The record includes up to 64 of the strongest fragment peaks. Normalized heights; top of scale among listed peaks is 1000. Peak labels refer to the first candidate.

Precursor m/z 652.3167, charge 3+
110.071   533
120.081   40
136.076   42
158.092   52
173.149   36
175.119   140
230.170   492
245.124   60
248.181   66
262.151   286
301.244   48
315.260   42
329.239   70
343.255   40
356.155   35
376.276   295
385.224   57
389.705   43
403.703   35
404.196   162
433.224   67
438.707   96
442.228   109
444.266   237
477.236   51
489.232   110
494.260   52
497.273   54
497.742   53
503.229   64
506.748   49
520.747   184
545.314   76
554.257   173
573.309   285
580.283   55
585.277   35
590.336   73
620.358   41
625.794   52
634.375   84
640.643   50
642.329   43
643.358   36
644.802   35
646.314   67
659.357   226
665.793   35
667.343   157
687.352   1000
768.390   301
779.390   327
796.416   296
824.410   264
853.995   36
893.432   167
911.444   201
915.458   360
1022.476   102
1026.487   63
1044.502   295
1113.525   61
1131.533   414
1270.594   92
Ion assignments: 175.119: y1 | 262.151: y2 | 554.257: y4 | 667.343: y5 | 768.390: y6 | 915.458: y7 | 1044.502: y8 | 1131.533: y9 | 329.239: b1 | 444.266: b2 | 573.309: b3 | 687.352: b4 | 824.410: b5 | 911.444: b6 | 520.747: b7^2 | 644.802: b9^2 | 158.092: y1-NH3 | 245.124: y2-NH3 | 1026.487: y8-H2O | 1113.525: y9-H2O | 625.794: y10-H2O^2 | 403.703: b5-H2O^2 | 404.196: b5-NH3^2 | 893.432: b6-H2O | 1022.476: b7-H2O | 585.277: b8-H2O^2 | 1270.594: b9-H2O | 301.244: a1 | 545.314: a3 | 659.357: a4 | 796.416: a5 | 646.314: p-H2O^3 | 110.071: immonium H | 120.081: immonium F | 136.076: immonium Y | 230.170: cleaved tag
Best match: [TMT6plex]-VDENHSEFTLYESR
Reliability: 0.99
Formula: C82[13C]4H128N21[15N]O30
Share of listed intensity explained: 77%
Bonds covered: 12 of 13
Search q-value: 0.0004
Residues whose order the peaks leave open: Y11-E12

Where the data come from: The sample analysed here came from Canis lupus familiaris. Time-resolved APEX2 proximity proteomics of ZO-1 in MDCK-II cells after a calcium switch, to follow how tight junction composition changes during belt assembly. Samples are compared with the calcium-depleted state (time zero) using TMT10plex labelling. Sample conditions: strain: MDCK-II. Cleaved with trypsin. Spectrometer: Orbitrap Fusion Lumos.